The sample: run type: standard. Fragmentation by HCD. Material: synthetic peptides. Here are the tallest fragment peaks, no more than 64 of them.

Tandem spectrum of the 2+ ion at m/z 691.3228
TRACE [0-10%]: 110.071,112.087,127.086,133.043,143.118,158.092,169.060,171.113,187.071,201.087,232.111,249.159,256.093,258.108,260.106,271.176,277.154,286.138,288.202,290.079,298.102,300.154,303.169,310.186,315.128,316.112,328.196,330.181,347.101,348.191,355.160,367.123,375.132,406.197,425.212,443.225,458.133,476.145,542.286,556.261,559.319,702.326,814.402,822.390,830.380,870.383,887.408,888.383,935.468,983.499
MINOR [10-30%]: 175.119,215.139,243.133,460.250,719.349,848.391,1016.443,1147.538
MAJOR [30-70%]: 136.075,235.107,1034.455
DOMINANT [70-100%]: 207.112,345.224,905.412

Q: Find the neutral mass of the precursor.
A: Applying (m/z − 1.00728) × 2 yields 1380.631 Da.

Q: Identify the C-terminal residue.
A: Arginine, i.e. R.

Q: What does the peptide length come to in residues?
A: A total of 12 residues.

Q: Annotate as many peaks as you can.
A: 112.087: immonium R-NH3, 133.043: immonium C(cam), 136.075: immonium Y, 143.118: internal GL-CO, 158.092: y1-NH3, 169.060: internal EG-H2O, 171.113: internal GL, 175.119: y1, 187.071: internal EG, 207.112: a2, 215.139: internal LE-CO, 232.111: internal C(cam)V-CO, 235.107: b2, 243.133: internal LE, 249.159: internal YL-CO, 260.106: internal C(cam)V, 271.176: y2-NH3, 277.154: internal YL, 286.138: internal DGL, 288.202: y2, 290.079: internal EC(cam), 298.102: internal EGE-H2O, 300.154: internal LEG, 316.112: internal EGE, 328.196: y3-NH3, 330.181: b3-H2O, 345.224: y3, 347.101: internal GEC(cam), 348.191: b3, 375.132: internal C(cam)VD, 406.197: internal YLE, 443.225: y4-NH3, 460.250: y4, 476.145: internal EGEC(cam), 559.319: y5, 702.326: y6-NH3, 719.349: y6, 830.380: y7-H2O, 848.391: y7, 887.408: y8-H2O, 888.383: y8-NH3, 905.412: y8, 1016.443: y9-H2O, 1034.455: y9, 1147.538: y10

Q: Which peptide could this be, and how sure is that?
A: AYLEGEC(cam)VDGLR (99%)